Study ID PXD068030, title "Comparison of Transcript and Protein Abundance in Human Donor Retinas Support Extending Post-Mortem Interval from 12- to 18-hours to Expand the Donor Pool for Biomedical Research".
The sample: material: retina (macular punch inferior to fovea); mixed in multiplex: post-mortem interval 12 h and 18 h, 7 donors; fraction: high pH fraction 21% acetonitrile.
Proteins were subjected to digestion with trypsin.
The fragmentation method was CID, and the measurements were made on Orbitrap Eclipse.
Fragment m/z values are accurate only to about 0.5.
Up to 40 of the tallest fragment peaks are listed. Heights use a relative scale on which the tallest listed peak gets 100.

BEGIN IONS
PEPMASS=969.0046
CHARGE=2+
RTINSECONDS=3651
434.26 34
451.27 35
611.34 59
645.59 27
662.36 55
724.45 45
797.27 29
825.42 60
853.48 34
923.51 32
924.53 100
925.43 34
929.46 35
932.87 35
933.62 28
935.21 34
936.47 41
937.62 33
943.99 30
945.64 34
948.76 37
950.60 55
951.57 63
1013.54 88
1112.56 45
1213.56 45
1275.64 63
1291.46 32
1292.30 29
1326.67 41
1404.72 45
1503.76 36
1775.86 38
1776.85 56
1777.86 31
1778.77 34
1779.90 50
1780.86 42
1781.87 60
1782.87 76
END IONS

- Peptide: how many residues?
  It contains 10 residues.

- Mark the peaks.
  y1: 451.27
y2: 611.34
y3: 724.45
y4: 853.48
y5: 1013.54
y6: 1112.56
y7: 1275.64
y8: 1404.72
y9: 1503.76
b1: 434.26
b3: 662.36
b4: 825.42
b5: 924.53
b7: 1213.56
b8: 1326.67
a4: 797.27
b5+i: 925.43

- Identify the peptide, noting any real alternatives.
  [TMTpro]-EVEYVC[Carbamidomethyl]ELC[Carbamidomethyl]K[TMTpro]
Estimated probability: 99%

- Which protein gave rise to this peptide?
  LIM and cysteine-rich domains protein 1 (LMCD1, Q9NZU5), residues 238 to 247.

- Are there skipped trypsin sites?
  Missed cleavages: none.

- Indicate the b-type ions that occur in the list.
  b1, b3, b4, b5, b7 and b8.